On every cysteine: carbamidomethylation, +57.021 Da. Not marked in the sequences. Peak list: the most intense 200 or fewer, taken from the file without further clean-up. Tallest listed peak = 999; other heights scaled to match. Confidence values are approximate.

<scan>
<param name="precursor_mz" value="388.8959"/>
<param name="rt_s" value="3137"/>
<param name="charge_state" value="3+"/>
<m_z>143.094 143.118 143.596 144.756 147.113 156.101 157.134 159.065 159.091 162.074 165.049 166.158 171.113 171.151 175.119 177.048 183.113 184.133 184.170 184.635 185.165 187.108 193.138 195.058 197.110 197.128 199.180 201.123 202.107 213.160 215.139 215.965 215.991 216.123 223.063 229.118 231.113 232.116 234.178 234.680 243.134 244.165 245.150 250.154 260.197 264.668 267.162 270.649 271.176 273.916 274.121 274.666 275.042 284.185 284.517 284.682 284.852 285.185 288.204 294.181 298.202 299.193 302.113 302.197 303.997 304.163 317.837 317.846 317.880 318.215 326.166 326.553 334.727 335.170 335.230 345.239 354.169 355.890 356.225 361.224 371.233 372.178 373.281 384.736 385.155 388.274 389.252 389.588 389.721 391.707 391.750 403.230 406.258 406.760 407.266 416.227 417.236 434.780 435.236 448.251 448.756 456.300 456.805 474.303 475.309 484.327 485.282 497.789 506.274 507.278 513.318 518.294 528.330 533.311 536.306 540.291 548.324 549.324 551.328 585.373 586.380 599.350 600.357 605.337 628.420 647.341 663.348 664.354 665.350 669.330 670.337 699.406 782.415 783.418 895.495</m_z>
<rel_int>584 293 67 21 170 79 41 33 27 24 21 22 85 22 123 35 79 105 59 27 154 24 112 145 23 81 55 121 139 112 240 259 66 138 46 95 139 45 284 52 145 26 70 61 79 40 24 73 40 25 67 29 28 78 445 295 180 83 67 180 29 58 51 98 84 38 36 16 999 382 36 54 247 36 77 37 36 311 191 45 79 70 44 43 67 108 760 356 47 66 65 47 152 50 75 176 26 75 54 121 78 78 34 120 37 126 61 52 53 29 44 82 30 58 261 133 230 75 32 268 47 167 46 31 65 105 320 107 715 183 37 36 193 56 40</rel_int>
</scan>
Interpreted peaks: 175.119 -> y1+, 304.163 -> y2+, 403.230 -> y3+, 540.291 -> y4+, 270.649 -> y4++, 669.330 -> y5+, 335.170 -> y5++, 782.415 -> y6+, 391.707 -> y6++, 895.495 -> y7+, 448.251 -> y7++, 497.789 -> y8++, 171.113 -> b2+, 326.166 -> y5-H2O++, 143.118 -> a2+, 448.756 -> y7++ M+1, 670.337 -> y5+ M+1, 783.418 -> y6+ M+1
Peptide candidates:
#1 AVVLLEHVER: strong
PTMs: none
Chemical formula: C52H89N15O15
Mass error: -0.3 ppm
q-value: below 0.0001
Protein's organism: Bos taurus
Measured neutral mass: 1163.666 Da

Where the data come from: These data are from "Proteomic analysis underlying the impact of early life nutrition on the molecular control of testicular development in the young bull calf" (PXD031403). This sample is of Bos taurus origin. Proteins were cut into peptides with trypsin. The spectra come from Q Exactive, and fragmentation was by HCD.